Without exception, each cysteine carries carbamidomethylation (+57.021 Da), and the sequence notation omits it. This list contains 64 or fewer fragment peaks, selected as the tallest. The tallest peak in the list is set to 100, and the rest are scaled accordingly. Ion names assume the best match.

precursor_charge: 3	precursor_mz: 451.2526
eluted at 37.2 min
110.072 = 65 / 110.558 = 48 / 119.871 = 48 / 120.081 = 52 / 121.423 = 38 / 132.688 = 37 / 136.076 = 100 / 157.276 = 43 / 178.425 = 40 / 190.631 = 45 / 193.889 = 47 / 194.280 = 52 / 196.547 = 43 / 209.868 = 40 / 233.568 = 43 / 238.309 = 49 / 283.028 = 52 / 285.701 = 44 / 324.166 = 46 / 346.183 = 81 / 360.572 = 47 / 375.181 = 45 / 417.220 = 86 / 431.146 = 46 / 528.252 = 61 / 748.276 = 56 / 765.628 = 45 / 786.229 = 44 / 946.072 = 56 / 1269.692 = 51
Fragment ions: imm H at 110.072 | b3 at 324.166 | y3 at 346.183 | y4 at 417.220 | y5-NH3 at 528.252
Leading candidate: VSHVLASLQAGNR
ID confidence: strong, 90%
Monoisotopic mass: 1350.7368 Da; Precursor error: -0.6 ppm; Matched intensity: 22%; Backbone bonds with an ion: 3 of 12; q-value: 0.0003; Taxon: Sparus aurata; Order taken from the database: V1-H3, V4-Q9, G11-R13

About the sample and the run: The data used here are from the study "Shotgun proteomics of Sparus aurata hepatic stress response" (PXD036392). The sample was sourced from Sparus aurata. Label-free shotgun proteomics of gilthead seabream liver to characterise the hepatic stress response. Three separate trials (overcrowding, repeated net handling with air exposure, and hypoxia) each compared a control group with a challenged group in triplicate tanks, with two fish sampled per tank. The digesting enzyme was trypsin. The instrument was Q Exactive.